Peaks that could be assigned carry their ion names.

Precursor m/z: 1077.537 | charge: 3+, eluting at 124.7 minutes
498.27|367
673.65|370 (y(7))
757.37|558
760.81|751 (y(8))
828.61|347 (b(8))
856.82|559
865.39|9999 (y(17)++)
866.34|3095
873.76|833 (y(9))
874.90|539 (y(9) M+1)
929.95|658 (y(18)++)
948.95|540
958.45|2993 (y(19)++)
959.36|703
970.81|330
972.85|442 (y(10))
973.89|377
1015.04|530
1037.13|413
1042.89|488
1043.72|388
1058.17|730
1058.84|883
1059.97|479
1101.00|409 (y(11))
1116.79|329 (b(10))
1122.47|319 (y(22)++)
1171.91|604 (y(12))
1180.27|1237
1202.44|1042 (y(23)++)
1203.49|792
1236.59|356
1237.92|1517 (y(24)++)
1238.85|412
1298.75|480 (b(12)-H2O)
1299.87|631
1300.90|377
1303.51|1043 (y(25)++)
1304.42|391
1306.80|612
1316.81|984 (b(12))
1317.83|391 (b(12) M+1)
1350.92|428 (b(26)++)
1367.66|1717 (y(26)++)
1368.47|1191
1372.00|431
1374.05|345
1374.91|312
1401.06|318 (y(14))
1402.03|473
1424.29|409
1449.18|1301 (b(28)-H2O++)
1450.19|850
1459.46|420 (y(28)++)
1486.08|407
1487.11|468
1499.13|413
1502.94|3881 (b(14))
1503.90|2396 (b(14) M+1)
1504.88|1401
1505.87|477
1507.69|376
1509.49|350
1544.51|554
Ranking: {"ANQAIQMAC[Carbamidomethyl]QSLGEPGC[Propionamide]TQAQVLSAATIVAK": 0.65}
Measured neutral mass: 3229.589 Da

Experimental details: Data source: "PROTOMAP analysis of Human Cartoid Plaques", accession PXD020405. The sample was sourced from Homo sapiens. Experimental condition: material: carotid atherosclerotic plaque tissue; clinical group: carotid atherosclerosis; method: SDS-PAGE in-gel tryptic digest, label-free LC-MS/MS; fraction: gel band 2. Proteolytic enzyme: trypsin. Fragmented using CID. Fragment masses are of low resolution, good to about 0.5 m/z.